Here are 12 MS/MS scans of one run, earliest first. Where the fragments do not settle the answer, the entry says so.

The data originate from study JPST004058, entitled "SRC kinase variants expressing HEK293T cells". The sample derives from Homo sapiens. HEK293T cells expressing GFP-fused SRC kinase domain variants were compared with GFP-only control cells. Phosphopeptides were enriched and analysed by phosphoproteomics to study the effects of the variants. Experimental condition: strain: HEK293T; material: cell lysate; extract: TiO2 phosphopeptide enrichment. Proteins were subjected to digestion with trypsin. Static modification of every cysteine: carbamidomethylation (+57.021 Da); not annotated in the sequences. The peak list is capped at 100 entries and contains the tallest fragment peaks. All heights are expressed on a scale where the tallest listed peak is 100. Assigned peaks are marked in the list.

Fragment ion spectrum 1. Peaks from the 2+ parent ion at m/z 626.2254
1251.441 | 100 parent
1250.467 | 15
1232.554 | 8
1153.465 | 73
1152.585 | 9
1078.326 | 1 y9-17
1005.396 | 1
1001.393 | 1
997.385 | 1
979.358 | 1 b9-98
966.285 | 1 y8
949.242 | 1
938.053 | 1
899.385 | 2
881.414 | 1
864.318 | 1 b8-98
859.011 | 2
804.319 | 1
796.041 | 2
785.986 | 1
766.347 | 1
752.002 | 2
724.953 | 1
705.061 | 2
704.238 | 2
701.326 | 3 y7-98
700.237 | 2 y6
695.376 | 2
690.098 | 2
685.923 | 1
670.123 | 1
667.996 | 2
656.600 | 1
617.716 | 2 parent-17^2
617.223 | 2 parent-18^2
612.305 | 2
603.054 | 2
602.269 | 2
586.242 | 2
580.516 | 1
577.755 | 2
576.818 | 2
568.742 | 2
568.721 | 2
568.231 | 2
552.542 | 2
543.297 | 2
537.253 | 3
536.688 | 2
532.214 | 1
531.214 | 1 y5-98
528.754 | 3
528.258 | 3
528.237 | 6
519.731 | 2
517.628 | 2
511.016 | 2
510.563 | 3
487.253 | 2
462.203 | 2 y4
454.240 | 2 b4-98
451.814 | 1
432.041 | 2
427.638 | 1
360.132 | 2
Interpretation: RES[+79.9663]VAS[+79.9663]GDDR
Est. probability: 0.90
Mods: phosphorylation on S3 and phosphorylation on S6; Organism: Homo sapiens

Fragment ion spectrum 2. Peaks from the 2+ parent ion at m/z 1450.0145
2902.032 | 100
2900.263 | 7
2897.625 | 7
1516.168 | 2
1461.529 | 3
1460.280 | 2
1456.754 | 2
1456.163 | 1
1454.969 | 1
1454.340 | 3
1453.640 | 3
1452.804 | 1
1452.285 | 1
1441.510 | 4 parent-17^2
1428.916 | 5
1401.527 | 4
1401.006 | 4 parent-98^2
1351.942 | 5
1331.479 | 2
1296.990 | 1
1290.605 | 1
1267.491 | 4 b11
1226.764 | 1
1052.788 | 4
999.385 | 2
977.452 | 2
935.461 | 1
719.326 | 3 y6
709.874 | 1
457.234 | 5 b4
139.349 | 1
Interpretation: KAQEAEAQS[+79.9663]EDDDEDT[+79.9663]EEEQGEEK
Est. probability: 0.60
Runners-up: other 0.40

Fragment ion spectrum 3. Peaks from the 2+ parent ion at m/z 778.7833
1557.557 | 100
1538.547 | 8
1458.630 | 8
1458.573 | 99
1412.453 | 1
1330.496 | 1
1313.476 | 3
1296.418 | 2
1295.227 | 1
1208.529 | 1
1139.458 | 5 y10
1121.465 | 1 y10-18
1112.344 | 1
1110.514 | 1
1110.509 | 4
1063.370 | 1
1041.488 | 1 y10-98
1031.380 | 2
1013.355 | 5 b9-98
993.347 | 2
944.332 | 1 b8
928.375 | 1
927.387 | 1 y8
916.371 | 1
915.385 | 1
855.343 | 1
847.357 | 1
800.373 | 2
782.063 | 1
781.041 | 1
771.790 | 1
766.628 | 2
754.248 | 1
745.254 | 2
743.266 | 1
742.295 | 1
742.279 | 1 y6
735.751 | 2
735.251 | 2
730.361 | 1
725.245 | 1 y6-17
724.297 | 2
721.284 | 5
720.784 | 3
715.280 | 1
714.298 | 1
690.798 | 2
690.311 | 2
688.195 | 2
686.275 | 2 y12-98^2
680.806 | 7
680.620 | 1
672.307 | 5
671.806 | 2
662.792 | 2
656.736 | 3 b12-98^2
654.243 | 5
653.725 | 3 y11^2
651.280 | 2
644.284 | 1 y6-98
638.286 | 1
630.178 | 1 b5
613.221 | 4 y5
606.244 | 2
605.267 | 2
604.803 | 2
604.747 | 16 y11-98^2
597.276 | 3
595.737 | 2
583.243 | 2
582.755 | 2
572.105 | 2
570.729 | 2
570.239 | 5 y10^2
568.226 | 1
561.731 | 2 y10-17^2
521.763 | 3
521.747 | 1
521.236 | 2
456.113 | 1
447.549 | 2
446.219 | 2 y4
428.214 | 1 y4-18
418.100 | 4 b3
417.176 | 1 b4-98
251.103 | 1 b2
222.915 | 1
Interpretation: SYS[+79.9663]PDGKES[+79.9663]PSDK
Est. probability: 0.95
Runners-up: SYS[+79.9663]PDGKESPS[+79.9663]DK 0.05
Same sequence; the site is what is uncertain.
Mods: phosphorylation on S3 and phosphorylation on S9; Organism: Homo sapiens

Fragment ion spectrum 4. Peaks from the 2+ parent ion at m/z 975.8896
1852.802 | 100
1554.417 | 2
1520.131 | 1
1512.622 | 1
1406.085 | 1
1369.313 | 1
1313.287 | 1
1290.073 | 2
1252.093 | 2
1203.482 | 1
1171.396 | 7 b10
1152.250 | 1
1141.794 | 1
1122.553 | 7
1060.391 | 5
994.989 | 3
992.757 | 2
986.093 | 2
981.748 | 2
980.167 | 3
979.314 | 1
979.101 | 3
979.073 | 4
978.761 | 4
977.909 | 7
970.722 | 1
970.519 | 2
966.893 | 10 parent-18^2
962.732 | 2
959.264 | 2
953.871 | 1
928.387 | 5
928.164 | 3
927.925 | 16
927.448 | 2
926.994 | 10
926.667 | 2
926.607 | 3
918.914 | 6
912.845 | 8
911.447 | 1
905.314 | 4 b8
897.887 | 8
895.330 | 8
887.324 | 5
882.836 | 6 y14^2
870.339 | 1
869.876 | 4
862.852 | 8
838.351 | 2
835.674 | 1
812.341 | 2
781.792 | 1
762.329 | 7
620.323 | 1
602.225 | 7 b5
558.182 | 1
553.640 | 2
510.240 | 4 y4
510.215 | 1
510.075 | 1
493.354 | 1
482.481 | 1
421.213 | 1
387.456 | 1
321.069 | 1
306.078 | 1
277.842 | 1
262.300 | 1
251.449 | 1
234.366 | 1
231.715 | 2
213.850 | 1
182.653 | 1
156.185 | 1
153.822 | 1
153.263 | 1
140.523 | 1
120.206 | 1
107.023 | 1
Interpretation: SVY[+79.9663]ATMGDHENRS[+79.9663]PVK
Est. probability: 0.75
Runners-up: SVYAT[+79.9663]MGDHENRS[+79.9663]PVK 0.05; S[+79.9663]VYATMGDHENRS[+79.9663]PVK 0.05
Same sequence; the site is what is uncertain.
Organism: Homo sapiens

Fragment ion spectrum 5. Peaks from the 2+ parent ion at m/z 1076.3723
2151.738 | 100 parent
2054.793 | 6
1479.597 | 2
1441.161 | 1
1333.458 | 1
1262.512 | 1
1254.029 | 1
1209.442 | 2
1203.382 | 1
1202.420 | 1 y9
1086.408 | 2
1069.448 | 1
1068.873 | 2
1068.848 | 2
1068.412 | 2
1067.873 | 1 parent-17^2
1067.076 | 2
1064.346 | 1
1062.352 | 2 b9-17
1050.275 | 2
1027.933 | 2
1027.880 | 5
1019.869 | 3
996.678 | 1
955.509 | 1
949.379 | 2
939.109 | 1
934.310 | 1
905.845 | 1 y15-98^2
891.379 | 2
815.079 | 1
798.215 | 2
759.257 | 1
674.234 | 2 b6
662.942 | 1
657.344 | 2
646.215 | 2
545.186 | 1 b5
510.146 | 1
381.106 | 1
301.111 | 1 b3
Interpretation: QDGDEEFEEEEEES[+79.9663]ENK
Est. probability: 0.90
Mods: phosphorylation on S14; Organism: Homo sapiens

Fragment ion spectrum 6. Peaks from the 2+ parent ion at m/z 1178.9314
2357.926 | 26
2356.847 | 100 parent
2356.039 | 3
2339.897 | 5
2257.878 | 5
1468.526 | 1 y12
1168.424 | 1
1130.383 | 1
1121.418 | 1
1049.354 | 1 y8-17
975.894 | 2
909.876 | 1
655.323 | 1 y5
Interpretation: GTLDEEDEEADSDT[+79.9663]DDIDHR
Est. probability: 0.35
Runners-up: GTLDEEDEEADS[+79.9663]DTDDIDHR 0.25; other 0.40
Same sequence; the site is what is uncertain.

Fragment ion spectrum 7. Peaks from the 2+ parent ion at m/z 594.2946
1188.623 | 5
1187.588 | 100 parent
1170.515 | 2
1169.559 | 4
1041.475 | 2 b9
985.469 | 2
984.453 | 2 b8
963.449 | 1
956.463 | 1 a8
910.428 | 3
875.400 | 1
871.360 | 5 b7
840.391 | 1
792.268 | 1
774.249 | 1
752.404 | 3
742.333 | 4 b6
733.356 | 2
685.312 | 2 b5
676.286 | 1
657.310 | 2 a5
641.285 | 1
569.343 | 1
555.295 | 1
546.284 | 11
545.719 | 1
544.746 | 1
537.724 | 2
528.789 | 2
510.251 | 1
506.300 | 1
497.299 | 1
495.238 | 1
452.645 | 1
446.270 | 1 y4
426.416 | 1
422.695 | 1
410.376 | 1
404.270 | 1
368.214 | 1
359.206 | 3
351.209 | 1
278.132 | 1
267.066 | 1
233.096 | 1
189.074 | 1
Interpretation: RY[+79.9663]TAIGELGK
Est. probability: 0.90
Mods: phosphorylation on Y2; Organism: Homo sapiens

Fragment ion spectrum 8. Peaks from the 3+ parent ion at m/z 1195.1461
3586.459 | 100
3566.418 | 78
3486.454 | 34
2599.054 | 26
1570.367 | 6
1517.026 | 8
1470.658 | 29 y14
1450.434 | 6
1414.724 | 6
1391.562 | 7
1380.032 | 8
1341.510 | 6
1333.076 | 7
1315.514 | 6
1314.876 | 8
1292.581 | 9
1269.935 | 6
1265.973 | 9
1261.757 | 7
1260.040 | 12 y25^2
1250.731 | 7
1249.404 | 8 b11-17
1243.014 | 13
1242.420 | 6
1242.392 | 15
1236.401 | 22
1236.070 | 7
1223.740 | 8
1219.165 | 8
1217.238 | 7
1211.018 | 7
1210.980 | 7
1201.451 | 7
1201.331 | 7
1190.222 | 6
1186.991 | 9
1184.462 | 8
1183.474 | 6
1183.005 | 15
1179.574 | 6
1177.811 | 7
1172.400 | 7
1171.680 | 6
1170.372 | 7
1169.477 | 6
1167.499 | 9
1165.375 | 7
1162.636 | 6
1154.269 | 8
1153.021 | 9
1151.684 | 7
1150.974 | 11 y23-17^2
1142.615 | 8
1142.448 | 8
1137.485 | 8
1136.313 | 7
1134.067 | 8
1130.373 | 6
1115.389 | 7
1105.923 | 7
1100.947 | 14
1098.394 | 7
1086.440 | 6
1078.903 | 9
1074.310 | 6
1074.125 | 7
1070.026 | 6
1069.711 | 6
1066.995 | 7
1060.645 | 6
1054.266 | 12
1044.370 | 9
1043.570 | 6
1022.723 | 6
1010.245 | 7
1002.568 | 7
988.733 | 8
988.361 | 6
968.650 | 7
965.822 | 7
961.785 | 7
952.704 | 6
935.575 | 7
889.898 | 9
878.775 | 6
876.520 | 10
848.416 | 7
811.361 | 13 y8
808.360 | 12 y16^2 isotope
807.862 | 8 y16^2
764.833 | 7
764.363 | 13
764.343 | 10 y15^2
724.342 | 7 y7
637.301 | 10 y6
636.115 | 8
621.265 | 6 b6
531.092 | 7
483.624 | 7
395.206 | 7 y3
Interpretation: QGGYSQSNY[+79.9663]NSPGSGQNYSGPPSSYQSSQGGYGR
Est. probability: 0.40
Runners-up: QGGYSQSNYNSPGSGQNY[+79.9663]SGPPSSYQSSQGGYGR 0.30; QGGYSQSNYNS[+79.9663]PGSGQNYSGPPSSYQSSQGGYGR 0.10; QGGYSQS[+79.9663]NYNSPGSGQNYSGPPSSYQSSQGGYGR 0.05; other 0.15
Same sequence; the site is what is uncertain.
Organism: Homo sapiens

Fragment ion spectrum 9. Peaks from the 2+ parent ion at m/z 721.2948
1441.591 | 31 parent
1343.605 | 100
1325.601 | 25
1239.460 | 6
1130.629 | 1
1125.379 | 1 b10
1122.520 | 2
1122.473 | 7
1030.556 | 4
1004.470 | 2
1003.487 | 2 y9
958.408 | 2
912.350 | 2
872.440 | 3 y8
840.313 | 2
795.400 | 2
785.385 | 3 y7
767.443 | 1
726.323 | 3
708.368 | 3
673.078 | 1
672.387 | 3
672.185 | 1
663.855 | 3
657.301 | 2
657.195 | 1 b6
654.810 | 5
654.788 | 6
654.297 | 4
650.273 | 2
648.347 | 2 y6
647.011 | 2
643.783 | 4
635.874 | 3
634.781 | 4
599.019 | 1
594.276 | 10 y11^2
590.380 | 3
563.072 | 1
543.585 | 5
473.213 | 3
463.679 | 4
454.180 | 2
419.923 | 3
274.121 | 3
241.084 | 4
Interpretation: SS[+79.9663]PSMSHMEALGK
Est. probability: 0.55
Runners-up: S[+79.9663]SPSMSHMEALGK 0.35
Same sequence; the site is what is uncertain.
Organism: Homo sapiens

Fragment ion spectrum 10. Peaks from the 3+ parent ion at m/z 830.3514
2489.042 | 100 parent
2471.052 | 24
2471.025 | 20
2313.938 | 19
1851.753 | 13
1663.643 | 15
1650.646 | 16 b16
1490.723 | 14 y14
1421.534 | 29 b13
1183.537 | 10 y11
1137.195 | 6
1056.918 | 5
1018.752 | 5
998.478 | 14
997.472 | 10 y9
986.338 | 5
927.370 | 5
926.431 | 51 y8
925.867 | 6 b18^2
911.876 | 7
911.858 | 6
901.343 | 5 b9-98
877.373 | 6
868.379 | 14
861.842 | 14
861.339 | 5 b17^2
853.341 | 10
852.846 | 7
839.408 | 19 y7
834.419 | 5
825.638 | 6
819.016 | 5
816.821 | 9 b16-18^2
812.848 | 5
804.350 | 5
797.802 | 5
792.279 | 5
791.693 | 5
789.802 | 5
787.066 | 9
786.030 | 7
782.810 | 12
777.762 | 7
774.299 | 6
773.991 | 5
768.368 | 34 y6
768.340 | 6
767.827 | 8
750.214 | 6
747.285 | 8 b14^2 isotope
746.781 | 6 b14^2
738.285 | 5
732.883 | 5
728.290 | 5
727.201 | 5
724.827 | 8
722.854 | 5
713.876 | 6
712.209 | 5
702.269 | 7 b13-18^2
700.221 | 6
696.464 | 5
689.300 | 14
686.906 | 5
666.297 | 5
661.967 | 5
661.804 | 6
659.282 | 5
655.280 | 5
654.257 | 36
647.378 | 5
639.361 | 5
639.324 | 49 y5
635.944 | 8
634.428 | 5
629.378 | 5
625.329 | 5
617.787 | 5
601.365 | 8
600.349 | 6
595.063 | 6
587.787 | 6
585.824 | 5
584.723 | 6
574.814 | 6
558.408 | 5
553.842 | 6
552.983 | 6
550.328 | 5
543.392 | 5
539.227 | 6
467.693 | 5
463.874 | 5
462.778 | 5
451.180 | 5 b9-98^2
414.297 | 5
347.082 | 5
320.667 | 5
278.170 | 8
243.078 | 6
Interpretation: TATCHSSSS[+79.9663]PPIDAASAEPYGFR
Est. probability: 0.30
Runners-up: T[+79.9663]ATCHSSSSPPIDAASAEPYGFR 0.20; TATCHS[+79.9663]SSSPPIDAASAEPYGFR 0.15; TATCHSS[+79.9663]SSPPIDAASAEPYGFR 0.10; other 0.25
Same sequence; the site is what is uncertain.

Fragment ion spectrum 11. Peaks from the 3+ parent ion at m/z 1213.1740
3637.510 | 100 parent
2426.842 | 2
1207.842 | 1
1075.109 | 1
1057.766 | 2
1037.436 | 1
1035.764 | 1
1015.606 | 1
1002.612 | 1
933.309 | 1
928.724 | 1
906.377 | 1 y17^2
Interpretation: QGSGSSQPMEVQEGYGFGSGDDPY[+79.9663]SSAEPHVSGVK
Est. probability: 0.20
Runners-up: QGSGSSQPMEVQEGYGFGSGDDPYSSAEPHVS[+79.9663]GVK 0.15; QGSGSSQPMEVQEGYGFGSGDDPYSS[+79.9663]AEPHVSGVK 0.10; QGSGSSQPMEVQEGYGFGSGDDPYS[+79.9663]SAEPHVSGVK 0.10; other 0.45
Same sequence; the site is what is uncertain.

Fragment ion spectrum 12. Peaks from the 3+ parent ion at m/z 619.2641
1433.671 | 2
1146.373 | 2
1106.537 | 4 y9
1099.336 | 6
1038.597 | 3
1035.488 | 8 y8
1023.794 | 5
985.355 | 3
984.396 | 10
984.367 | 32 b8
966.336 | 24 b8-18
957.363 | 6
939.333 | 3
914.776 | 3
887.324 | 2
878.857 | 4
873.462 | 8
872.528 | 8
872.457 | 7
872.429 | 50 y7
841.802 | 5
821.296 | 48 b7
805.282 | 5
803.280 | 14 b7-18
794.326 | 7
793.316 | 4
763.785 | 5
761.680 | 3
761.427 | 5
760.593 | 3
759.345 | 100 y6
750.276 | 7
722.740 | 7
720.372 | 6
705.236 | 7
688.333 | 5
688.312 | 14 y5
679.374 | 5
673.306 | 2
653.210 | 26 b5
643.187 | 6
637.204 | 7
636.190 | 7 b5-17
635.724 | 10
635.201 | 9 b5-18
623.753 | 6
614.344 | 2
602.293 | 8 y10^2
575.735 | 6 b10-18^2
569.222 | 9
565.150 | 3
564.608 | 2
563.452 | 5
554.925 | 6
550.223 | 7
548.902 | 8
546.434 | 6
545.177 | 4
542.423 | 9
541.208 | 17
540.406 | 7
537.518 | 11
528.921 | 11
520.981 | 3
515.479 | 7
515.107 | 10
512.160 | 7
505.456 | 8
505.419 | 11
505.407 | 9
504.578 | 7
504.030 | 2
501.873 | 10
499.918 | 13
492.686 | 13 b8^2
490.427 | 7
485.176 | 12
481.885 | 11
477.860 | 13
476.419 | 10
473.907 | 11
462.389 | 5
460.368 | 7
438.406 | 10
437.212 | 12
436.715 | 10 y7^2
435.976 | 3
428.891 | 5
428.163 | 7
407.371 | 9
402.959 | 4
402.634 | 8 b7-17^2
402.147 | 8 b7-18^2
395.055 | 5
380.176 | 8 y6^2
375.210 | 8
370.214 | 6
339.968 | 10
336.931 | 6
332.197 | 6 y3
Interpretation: AY[+79.9663]HNSPAYLAY[+79.9663]INAK
Est. probability: 0.99
Mods: phosphorylation on Y2 and phosphorylation on Y11; Organism: Homo sapiens